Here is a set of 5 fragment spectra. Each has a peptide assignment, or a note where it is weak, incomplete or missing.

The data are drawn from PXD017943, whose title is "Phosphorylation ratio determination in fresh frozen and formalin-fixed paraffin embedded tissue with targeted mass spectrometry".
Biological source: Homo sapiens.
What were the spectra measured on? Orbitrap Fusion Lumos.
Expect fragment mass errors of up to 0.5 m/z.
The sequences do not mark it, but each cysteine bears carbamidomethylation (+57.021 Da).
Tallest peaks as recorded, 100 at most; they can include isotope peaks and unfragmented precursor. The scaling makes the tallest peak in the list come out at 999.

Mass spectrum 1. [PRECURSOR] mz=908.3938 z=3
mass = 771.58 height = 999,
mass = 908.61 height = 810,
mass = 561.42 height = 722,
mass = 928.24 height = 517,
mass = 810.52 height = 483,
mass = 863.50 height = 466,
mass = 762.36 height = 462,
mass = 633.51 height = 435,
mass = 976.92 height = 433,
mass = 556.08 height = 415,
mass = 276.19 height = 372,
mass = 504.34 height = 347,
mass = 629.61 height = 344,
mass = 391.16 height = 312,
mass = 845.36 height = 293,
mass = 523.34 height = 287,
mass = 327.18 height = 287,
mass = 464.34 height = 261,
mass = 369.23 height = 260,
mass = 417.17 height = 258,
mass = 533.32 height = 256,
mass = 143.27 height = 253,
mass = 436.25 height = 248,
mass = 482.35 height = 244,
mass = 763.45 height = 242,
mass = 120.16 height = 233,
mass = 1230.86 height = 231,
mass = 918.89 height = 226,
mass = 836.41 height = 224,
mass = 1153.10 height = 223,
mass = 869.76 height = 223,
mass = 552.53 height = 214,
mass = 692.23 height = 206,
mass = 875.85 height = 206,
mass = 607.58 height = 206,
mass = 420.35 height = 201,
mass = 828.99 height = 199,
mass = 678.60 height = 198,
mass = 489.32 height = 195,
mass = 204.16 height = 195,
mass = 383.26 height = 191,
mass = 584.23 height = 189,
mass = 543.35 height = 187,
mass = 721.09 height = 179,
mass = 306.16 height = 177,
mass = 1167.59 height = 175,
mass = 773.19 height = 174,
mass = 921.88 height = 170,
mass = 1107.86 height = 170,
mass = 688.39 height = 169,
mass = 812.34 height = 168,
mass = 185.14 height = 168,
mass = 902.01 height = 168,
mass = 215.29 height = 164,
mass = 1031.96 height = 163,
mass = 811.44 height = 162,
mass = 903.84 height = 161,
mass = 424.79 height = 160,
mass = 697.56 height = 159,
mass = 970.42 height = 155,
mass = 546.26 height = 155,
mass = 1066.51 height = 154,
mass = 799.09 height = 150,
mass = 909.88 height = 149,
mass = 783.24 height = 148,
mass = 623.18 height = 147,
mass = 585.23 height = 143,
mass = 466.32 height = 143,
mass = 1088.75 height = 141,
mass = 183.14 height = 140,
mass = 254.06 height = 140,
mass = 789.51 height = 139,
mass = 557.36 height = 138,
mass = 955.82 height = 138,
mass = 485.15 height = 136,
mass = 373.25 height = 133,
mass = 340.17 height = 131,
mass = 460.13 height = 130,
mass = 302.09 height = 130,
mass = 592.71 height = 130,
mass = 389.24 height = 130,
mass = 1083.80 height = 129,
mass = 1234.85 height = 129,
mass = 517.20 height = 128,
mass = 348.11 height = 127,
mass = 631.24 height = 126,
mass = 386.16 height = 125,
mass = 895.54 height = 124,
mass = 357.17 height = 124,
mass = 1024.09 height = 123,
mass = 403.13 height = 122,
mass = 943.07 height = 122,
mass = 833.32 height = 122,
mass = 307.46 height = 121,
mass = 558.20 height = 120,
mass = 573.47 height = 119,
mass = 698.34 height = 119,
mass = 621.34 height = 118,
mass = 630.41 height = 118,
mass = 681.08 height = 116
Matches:
1. LVGSGFPLPS[+79.9663]SDLDDS[+79.9663]LTEEIDEK - tentative
2. LVGSGFPLPSS[+79.9663]DLDDS[+79.9663]LTEEIDEK - speculative
3. LVGSGFPLPSSDLDDS[+79.9663]LT[+79.9663]EEIDEK - speculative
4. LVGSGFPLPS[+79.9663]S[+79.9663]DLDDSLTEEIDEK - speculative
Identified fragments under the best match: 276.19: y_2; 391.16: y_3; 504.34: y_4; 633.51: y_5; 762.36: y_6; 863.50: y_7; 976.92: y_16++; 357.17: b_4; 561.42: b_6; 771.58: b_8; 543.35: b_6-H2O; 928.24: y_15++ or y_16-H3PO4++; 875.85: parent-H3PO4+++; 120.16: F immonium; 763.45: y_6 isotope

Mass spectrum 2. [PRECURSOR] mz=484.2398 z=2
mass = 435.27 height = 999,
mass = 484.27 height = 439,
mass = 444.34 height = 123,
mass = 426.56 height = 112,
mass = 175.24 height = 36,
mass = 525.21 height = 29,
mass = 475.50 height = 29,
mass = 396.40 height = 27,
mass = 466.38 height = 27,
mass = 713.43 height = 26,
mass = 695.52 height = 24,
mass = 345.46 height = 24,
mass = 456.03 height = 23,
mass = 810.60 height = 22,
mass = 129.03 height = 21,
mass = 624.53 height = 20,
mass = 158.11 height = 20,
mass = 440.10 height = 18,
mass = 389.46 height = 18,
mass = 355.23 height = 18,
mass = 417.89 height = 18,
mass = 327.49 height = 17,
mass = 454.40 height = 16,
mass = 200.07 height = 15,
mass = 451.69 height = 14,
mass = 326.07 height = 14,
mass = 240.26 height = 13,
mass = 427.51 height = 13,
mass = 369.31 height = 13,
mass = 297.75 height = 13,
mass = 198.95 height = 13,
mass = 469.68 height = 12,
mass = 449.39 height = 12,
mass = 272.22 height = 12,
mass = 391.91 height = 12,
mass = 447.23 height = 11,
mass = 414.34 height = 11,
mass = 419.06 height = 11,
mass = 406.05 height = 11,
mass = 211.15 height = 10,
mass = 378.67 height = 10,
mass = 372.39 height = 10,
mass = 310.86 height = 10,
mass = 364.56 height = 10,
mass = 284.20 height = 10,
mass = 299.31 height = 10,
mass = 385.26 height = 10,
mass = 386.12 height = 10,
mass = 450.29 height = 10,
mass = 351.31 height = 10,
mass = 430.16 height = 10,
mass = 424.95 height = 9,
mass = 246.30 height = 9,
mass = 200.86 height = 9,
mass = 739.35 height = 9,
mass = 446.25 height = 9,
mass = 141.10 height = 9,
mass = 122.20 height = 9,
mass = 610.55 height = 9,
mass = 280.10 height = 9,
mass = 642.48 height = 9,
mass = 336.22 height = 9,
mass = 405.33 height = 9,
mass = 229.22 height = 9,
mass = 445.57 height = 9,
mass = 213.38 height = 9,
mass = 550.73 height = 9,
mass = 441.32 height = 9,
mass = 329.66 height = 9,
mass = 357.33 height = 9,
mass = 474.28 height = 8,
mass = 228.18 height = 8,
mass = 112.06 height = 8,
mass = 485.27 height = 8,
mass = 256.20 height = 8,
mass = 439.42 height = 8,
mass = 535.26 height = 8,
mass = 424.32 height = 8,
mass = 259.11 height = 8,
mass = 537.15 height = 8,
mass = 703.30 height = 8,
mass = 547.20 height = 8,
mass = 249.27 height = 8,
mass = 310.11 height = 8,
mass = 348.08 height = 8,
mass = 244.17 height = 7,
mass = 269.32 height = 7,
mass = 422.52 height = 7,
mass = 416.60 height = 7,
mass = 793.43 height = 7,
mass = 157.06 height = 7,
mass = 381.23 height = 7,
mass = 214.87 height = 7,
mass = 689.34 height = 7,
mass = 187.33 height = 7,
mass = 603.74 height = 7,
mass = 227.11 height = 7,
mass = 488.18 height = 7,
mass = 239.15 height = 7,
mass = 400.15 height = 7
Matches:
1. RASLST[+79.9663]PR - fair
2. RASLS[+79.9663]TPR - speculative
3. RAS[+79.9663]LSTPR - speculative
Identified fragments under the best match: 175.24: y_1; 713.43: y_7-H3PO4; 695.52: b_7-H3PO4; 129.03: a_1; 435.27: parent-H3PO4++; 475.50: parent-H2O++

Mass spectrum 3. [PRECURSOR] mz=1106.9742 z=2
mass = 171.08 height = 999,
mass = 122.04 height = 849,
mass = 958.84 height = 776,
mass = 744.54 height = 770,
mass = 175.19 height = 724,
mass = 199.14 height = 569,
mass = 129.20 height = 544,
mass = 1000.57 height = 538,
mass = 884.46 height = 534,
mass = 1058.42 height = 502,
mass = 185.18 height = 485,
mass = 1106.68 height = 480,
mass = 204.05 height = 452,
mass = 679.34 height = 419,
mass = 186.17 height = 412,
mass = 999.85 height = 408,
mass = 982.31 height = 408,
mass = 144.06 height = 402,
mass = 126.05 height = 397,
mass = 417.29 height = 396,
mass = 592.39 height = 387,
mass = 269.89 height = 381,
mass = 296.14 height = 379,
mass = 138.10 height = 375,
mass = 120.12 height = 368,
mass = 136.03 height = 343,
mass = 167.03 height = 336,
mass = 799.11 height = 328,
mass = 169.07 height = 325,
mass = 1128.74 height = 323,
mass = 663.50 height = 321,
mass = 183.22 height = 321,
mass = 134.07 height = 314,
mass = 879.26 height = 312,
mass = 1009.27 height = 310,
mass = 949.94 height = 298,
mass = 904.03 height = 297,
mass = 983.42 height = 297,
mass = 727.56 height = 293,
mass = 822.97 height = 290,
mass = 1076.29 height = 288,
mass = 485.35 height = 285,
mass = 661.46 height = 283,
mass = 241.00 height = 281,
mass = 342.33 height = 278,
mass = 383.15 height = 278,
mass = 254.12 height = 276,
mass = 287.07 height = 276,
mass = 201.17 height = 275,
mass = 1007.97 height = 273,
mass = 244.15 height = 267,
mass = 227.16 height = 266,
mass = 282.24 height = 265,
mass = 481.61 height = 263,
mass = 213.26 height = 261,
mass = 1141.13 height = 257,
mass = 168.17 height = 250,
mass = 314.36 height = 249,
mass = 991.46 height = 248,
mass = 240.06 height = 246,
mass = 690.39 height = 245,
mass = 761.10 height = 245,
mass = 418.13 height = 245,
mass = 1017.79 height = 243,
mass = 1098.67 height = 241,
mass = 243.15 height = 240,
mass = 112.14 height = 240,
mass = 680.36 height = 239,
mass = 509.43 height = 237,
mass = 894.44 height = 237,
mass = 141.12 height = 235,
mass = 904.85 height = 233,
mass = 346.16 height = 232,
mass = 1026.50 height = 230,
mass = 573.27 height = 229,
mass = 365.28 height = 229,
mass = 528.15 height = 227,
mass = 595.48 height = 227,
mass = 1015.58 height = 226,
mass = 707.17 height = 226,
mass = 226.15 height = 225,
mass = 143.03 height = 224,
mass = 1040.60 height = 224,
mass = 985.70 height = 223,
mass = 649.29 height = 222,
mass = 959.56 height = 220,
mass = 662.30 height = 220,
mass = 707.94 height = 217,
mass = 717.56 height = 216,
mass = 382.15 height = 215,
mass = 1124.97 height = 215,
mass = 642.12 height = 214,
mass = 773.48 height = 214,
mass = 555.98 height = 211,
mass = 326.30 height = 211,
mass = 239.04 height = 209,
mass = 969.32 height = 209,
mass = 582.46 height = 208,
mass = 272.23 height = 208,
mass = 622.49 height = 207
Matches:
1. TPPSNLS[+79.9663]PIEDAS[+79.9663]PTEELR - fair
2. TPPS[+79.9663]NLSPIEDAS[+79.9663]PTEELR - speculative
Identified fragments under the best match: 175.19: y_1; 417.29: y_3; 744.54: y_6; 982.31: y_8; 199.14: b_2; 296.14: b_3; 383.15: b_4; 894.44: y_7-NH3; 884.46: y_8-H3PO4; 365.28: b_4-H2O; 592.39: b_6-H2O; 679.34: b_7-H3PO4; 171.08: a_2; 1058.42: parent-H3PO4++; 680.36: b_7-H3PO4 isotope; 983.42: y_8 isotope

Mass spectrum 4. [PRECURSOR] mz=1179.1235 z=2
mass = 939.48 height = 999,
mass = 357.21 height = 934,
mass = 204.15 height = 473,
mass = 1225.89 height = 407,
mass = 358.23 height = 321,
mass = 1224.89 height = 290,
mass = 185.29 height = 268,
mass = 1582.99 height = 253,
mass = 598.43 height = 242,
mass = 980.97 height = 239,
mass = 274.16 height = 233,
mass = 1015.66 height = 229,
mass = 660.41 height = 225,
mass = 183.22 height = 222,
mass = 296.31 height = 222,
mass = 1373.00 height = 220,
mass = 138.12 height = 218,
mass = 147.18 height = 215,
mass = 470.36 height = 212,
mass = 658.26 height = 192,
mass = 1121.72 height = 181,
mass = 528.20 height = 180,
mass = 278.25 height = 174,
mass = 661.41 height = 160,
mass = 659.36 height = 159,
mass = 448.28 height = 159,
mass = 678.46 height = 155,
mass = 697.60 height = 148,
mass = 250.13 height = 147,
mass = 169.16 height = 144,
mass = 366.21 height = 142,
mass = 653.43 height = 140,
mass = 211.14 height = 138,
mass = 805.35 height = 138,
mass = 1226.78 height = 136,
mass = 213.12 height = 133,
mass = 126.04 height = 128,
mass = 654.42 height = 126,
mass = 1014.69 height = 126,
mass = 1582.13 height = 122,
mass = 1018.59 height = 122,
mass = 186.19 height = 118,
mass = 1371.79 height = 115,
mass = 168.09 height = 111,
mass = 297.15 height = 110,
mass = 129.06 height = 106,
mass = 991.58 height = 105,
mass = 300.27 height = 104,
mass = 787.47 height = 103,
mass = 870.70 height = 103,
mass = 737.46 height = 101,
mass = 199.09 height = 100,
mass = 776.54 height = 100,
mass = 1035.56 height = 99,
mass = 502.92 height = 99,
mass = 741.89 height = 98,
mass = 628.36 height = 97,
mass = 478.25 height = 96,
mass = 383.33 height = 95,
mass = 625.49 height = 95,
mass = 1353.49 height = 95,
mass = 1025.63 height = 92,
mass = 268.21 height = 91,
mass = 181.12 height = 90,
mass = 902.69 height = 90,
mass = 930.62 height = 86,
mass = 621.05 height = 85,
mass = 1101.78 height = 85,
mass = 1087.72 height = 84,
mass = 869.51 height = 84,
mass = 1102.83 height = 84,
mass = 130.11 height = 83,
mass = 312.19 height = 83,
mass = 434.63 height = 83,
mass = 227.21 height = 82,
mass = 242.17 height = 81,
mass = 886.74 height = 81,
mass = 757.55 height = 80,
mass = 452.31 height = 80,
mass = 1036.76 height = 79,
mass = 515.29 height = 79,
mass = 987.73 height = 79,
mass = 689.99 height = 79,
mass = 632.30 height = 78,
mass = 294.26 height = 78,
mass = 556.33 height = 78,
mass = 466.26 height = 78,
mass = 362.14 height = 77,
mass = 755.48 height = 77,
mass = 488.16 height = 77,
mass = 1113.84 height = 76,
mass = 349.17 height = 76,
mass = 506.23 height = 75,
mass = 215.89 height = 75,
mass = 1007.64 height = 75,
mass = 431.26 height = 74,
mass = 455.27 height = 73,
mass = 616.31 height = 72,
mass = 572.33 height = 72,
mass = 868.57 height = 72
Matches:
1. VIST[+79.9663]PPTPIFPISDDVGAIPIK - tentative
2. VISTPPT[+79.9663]PIFPISDDVGAIPIK - speculative
3. VIS[+79.9663]TPPTPIFPISDDVGAIPIK - speculative
Identified fragments under the best match: 147.18: y_1; 357.21: y_3; 470.36: y_4; 598.43: y_6; 697.60: y_7; 1014.69: y_10; 1371.79: y_13; 939.48: y_18++; 213.12: b_2; 300.27: b_3; 129.06: y_1-H2O; 242.17: y_2-H2O; 452.31: y_4-H2O; 383.33: b_4-H3PO4; 678.46: b_7-H3PO4; 1035.56: b_10-H3PO4; 185.29: a_2; 358.23: y_3 isotope; 1036.76: b_10-H3PO4 isotope

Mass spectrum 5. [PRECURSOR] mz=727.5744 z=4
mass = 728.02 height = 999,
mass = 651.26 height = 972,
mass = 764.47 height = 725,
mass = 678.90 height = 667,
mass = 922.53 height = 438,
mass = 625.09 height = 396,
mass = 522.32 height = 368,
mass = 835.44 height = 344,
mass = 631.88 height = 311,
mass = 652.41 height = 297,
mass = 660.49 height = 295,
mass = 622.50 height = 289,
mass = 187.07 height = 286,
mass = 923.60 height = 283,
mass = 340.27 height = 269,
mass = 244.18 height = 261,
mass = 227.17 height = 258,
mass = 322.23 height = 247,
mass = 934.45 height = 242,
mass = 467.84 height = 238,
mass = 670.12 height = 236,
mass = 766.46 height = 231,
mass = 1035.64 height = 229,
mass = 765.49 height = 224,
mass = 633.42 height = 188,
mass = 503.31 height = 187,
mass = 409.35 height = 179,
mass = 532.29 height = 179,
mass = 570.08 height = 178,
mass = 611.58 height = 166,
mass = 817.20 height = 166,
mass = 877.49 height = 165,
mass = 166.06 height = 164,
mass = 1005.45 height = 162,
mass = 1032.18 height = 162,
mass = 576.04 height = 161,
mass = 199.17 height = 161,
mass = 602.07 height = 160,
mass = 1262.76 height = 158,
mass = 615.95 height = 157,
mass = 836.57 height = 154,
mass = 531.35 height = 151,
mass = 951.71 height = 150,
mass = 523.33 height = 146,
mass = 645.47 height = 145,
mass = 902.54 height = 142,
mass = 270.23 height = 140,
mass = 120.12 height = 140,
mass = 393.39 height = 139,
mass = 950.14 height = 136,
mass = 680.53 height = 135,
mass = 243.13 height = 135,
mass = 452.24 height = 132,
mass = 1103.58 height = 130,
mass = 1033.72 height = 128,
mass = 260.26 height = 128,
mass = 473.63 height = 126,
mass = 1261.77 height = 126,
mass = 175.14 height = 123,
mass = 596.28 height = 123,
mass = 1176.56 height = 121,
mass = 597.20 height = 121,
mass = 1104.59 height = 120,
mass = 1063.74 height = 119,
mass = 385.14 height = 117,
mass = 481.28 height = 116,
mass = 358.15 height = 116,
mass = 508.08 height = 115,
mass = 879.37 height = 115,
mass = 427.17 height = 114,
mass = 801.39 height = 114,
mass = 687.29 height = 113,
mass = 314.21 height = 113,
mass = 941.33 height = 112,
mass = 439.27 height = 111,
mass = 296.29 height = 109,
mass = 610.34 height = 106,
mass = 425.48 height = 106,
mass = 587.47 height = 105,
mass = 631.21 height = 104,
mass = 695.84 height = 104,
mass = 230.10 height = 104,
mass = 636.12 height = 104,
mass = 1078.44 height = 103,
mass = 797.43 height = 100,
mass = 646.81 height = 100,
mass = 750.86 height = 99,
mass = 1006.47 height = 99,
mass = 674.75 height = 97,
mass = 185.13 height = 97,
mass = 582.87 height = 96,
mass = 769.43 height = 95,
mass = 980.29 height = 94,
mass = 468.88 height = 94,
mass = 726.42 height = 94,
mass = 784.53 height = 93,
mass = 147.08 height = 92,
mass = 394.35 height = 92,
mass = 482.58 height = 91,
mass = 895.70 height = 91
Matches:
1. RLS[+79.9663]LES[+79.9663]EGAGEGAAASPELSALEEAFR - firm
Modifications: phosphorylation on S3 and phosphorylation on S6
Molecular formula: C116H189N33O50P2
Monoisotopic mass: 2906.2736 Da
Order not shown by the fragments: R1-L2, S3-E5, S6-E11, G12-S16, P17-E18
Identified fragments: 175.14: y_1; 322.23: y_2; 393.39: y_3; 522.32: y_4; 651.26: y_5; 764.47: y_6; 835.44: y_7; 922.53: y_8; 1035.64: y_9; 1261.77: y_11; 270.23: b_2; 340.27: b_5++; 645.47: b_11++; 877.49: b_7-H3PO4; 439.27: b_7-H3PO4++; 934.45: b_8-H3PO4; 467.84: b_8-H3PO4++; 1005.45: b_9-H3PO4; 503.31: b_9-H3PO4++; 596.28: b_11-H3PO4++; 625.09: b_12-H3PO4++; 660.49: b_13-H3PO4++; 695.84: b_14-H3PO4++; 120.12: F immonium; 523.33: y_4 isotope; 652.41: y_5 isotope; 765.49: y_6 isotope; 836.57: y_7 isotope; 923.60: y_8 isotope; 1006.47: b_9-H3PO4 isotope